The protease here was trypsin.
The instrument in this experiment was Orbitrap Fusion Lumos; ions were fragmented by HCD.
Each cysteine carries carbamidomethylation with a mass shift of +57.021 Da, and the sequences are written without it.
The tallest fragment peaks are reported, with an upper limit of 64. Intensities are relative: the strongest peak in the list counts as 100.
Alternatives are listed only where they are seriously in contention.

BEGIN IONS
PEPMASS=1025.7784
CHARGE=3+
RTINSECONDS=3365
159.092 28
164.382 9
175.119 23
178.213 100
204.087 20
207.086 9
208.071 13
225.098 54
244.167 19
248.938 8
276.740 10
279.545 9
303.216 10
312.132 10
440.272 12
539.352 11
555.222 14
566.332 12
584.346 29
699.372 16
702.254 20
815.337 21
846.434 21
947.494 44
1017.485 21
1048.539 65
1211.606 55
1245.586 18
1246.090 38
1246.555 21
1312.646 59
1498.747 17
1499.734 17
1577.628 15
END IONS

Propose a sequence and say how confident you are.
- SHSDQM[Oxidation]LTCNSDGQWTYTTFCVHKR [99%]

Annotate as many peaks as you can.
159.09 -> Imm-W, 175.12 -> y1, 207.09 -> b2-H2O, 225.10 -> b2, 303.22 -> y2, 312.13 -> b3, 440.27 -> y3, 555.22 -> b5, 699.37 -> y5, 702.25 -> b6, 815.34 -> b7, 846.43 -> y6, 947.49 -> y7, 1048.54 -> y8, 1211.61 -> y9, 1312.65 -> y10, 1498.75 -> y11

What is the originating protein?
C4b-binding protein alpha chain (EGK_01711, G7MEQ0), residues 161 to 185 (other genes whose proteins hold it: 1).

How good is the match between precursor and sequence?
The mass error is +2.1 ppm, as the calculated m/z is 1025.7763.

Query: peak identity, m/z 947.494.
The ion y7 gives the peak at m/z 947.494; it corresponds to the last 7 residues (TFCVHKR), charge 1+.